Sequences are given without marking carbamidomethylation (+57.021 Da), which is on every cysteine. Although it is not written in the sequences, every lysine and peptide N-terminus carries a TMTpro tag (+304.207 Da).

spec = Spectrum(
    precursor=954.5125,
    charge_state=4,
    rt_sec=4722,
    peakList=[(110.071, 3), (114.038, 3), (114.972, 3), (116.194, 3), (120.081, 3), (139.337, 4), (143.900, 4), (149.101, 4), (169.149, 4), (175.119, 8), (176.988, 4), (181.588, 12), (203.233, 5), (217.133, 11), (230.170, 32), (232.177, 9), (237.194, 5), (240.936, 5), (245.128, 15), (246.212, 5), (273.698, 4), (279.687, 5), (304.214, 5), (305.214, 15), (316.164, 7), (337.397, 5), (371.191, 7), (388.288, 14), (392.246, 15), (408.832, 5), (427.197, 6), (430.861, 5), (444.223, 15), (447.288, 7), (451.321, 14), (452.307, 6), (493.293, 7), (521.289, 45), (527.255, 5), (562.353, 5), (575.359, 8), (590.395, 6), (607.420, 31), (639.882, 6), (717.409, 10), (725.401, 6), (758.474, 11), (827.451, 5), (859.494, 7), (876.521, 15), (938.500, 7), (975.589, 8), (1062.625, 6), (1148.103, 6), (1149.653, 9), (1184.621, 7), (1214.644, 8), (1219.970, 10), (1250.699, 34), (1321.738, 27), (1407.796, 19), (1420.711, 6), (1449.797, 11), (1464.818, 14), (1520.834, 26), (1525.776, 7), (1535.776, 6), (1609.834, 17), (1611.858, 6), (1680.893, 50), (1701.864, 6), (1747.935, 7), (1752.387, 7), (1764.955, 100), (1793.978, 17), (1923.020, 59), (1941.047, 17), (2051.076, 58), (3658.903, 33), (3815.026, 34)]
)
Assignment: SEPVKEEGSELEQPFAQATSSVGPDRK [99%]
Chemical formula: C147[13C]21H271N37[15N]6O56
Intensity explained: 71%
Bonds covered: 21 of 26
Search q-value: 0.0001
Order not fixed by the main ion series: P3-V4, S9-E10, P14-F15, G23-D25
Labelled peaks: 120.08: immonium F; 217.13: internal-PF-CO; 245.13: internal-PF; 304.21: y2^2+; 305.21: whole tag; 316.16: internal-PFA; 371.19: internal-LEQ; 392.25: b1; 444.22: internal-QPFA; 451.32: y1; 493.29: a2; 521.29: b2; 562.35: internal-KE; 575.36: b5^2+; 590.40: y2-NH3; 607.42: y2; 639.88: b6^2+; 717.41: b4; 725.40: y11^2+; 758.47: internal-EPVK; 859.49: y5-NH3; 876.52: y5; 938.50: y15-NH3^2+; 975.59: y6; 1062.63: y7; 1148.10: b15^2+; 1149.65: y8; 1250.70: y9; 1321.74: y10; 1407.80: b7; 1449.80: y11; 1464.82: b8; 1520.83: y12; 1680.89: b10; 1747.94: y14-NH3; 1764.96: y14; 1793.98: b11; 1923.02: b12; 2051.08: b13; 3815.03: parent

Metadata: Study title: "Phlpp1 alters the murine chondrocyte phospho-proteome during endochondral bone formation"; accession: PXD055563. The sample originates from Mus musculus. The sample: material: chondrocytes; extract: total protein (unenriched); fraction: 08. Protease used: trypsin. Instrument of acquisition: Orbitrap Fusion Lumos.